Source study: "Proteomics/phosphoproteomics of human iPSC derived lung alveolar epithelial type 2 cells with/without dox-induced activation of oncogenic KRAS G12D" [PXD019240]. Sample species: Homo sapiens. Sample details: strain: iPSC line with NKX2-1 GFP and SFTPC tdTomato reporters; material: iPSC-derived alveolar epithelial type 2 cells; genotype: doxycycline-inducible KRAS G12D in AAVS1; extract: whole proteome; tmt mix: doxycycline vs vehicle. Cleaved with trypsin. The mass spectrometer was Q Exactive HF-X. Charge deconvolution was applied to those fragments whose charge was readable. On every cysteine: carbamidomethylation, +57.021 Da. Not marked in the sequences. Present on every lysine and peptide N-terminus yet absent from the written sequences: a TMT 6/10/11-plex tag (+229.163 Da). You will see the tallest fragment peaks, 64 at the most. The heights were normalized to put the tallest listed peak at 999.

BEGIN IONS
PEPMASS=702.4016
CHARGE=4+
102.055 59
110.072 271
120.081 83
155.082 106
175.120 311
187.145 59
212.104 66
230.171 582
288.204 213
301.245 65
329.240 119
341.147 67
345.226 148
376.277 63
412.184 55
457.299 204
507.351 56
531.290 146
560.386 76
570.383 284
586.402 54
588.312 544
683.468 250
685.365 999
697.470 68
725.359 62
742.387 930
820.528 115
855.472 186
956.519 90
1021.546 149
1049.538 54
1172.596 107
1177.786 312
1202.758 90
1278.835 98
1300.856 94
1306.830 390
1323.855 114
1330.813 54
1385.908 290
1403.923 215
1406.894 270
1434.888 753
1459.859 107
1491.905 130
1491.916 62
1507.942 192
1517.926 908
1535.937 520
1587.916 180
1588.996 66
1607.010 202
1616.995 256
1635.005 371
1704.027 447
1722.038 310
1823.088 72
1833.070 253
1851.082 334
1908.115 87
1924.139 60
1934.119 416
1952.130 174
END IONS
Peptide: VQLLHKEQTVSETLGPGGEAVR
Match probability: 0.99
Alternative assignments: none found
Mods: only the fixed ones
Calculated mass: 2805.5754 Da
Error: +0.7 ppm
Matched intensity: 84%
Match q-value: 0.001
Protein: Protein FAM83H (FAM83H, Q6ZRV2)
Location: 706-727
Measured neutral mass: 2805.577 Da
Stretches of unproven order: G18-E19, A20-V21
Interpreted peaks: E immonium = 102.055, H immonium = 110.072, internal GP = 155.082, y1 = 175.120, internal GPG = 212.104, tag ion = 230.171, a1 = 301.245, b1 = 329.240, internal PGGE = 341.147, y3 = 345.226, internal PGGEA = 412.184, b2 = 457.299, y5 = 531.290, b3 = 570.383, y6 = 588.312, b4 = 683.468, y7 = 685.365, y8-NH3 = 725.359, y8 = 742.387, b5 = 820.528, y9 = 855.472, y10 = 956.519, y12 = 1172.596, b6 = 1177.786, a7 = 1278.835, b7 = 1306.830, a8 = 1406.894, b8 = 1434.888, a9 = 1507.942, b9-H2O = 1517.926, b9 = 1535.937, a10 = 1607.010, b10-H2O = 1616.995, b10 = 1635.005, b11-H2O = 1704.027, b11 = 1722.038, a12 = 1823.088, b12-H2O = 1833.070, b12 = 1851.082, a13 = 1924.139, b13-H2O = 1934.119, b13 = 1952.130